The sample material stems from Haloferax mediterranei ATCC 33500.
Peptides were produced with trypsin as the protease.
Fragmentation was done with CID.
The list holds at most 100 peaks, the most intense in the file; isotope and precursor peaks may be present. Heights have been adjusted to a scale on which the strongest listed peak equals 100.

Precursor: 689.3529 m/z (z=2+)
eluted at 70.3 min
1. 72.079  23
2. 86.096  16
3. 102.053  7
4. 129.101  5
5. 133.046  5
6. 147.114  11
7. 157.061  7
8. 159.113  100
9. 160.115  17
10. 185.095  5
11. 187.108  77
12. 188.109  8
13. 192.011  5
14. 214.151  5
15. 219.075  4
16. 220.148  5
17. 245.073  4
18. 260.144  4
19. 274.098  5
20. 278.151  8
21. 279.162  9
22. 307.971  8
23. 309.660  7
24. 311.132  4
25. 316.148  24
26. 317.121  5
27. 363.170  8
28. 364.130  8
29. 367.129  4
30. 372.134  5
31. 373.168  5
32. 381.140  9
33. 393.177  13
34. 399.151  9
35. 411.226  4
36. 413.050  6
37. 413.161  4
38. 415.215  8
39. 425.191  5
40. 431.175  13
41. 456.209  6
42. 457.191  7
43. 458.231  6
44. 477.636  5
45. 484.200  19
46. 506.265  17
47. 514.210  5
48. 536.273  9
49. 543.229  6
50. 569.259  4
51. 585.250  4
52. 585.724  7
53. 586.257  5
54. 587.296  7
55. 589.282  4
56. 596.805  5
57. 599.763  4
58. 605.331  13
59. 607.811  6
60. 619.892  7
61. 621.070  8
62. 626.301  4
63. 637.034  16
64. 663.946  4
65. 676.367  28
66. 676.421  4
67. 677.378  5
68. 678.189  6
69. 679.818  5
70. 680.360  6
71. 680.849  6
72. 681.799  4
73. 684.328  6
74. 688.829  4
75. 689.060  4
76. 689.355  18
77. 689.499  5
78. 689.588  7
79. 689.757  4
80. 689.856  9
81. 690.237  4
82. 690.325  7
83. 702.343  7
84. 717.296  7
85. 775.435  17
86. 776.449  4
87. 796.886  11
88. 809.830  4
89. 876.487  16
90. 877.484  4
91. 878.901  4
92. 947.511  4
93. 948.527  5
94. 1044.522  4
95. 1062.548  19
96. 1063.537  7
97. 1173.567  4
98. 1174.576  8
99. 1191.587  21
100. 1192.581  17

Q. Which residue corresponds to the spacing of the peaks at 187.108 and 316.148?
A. Measured gap 129.040 versus residue mass 129.043: a match to glutamate (E).

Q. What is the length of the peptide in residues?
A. Number of residues: 13.

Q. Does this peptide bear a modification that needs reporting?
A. No, none.

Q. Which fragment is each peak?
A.
  147.114 y1 +K
  278.151 y2 +M
  393.177 y3 +D
  506.265 y4 +L
  605.331 y5 +V
  676.367 y6 +A
  775.435 y7 +V
  876.487 y8 +T
  947.511 y9 +A
  1062.548 y10 +D
  1191.587 y11 +E
  187.108 b2 +SV
  316.148 b3 +E
  431.175 b4 +D
  702.343 b7 +ATV
  129.101 y1-H2O
  260.144 y2-H2O
  1044.522 y10-H2O
  1173.567 y11-H2O
  1174.576 y11-NH3
  587.296 y11-H2O++
  413.161 b4-H2O
  484.200 b5-H2O
  585.250 b6-H2O
  684.328 b7-H2O
  159.113 a2
  680.849 precursor-NH3++
  72.079 Imm-V
  86.096 Imm-L/I
  102.053 Imm-E
  160.115 a2 13C
  188.109 b2 13C
  877.484 y8 13C
  1192.581 y11 13C

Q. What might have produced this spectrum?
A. SVEDATVAVLDMK
Match probability: 0.99